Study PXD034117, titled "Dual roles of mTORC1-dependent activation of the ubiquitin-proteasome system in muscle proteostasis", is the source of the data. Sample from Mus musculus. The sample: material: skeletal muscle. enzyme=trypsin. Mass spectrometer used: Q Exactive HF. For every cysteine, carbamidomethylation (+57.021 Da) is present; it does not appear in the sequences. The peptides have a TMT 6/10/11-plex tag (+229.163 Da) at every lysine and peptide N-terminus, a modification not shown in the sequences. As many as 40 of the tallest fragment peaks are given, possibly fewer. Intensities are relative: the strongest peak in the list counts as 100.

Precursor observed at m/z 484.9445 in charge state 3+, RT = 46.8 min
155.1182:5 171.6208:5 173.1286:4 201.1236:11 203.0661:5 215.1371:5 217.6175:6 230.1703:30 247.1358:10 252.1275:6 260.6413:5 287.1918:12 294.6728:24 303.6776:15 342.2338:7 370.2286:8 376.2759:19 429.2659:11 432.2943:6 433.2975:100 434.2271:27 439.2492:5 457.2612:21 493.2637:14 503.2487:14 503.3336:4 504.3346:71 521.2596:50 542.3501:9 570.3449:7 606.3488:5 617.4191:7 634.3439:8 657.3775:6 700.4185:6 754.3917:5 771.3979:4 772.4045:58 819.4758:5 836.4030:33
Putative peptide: GM[Oxidation]SISDLAGK - 99%
Mods: oxidation on M2 | Monoisotopic mass: 1451.8060 Da | Mass error: +3.9 ppm | Bonds covered: 8 of 9 | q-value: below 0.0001 | From protein: MICOS complex subunit Mic60 (Immt, Q8CAQ8) | Residues: 385-394 | Neutral mass: 1451.812 Da | Order not fixed by the main ion series: S5-D6
Fragment matches: 173.1286: int(SI-CO), 201.1236: int(SI), 203.0661: int(SD), 230.1703: cleaved tag, 287.1918: b(1), 370.2286: b(2)-CH4SO, 376.2759: y(1), 433.2975: y(2), 434.2271: b(2), 457.2612: b(3)-CH4SO, 493.2637: a(3), 503.2487: b(3)-H2O, 504.3346: y(3), 521.2596: b(3), 570.3449: b(4)-CH4SO, 606.3488: a(4), 617.4191: y(4), 634.3439: b(4), 657.3775: b(5)-CH4SO, 772.4045: b(6)-CH4SO, 819.4758: y(6), 836.4030: b(6)